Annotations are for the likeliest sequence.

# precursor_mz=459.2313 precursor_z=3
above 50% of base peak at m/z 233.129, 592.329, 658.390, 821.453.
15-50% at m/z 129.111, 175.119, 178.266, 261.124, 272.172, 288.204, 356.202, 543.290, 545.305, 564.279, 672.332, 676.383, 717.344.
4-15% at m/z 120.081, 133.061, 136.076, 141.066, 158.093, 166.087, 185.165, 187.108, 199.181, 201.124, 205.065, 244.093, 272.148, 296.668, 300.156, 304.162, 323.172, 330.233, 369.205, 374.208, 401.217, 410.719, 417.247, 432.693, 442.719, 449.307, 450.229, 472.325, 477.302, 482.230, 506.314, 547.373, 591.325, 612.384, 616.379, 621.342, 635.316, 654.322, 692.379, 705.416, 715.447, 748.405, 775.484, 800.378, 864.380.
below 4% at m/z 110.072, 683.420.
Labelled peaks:
- 175.12: y1+
- 717.34: y7+
- 120.08: F immonium
- 800.38: y8-CH4SO+
- 432.69: y8++
- 864.38: y8+
- 300.16: b3+
- 450.23: y9-CH4SO++
- 158.09: y1-NH3+
- 482.23: y9++
- 110.07: H immonium
Putative peptide: ADLLVM(+15.99)GGFGHSR, very likely, 90%
Modifications: oxidation on M6
Elemental formula: C59H94N18O18S
Precursor mass error: +0.5 ppm
Bonds covered: 5 of 12
Measured neutral mass: 1374.672 Da

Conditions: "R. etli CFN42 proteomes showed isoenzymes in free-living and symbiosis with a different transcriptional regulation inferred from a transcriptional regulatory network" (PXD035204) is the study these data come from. Organism(s): Rhizobium etli CFN 42. Sample conditions: strain: CFN42; material: free-living cells; setting: free-living culture; time: 6 h growth; medium: minimal medium with ammonium chloride and succinate. Proteins were digested with trypsin. Instrument: LTQ (fragmentation by HCD).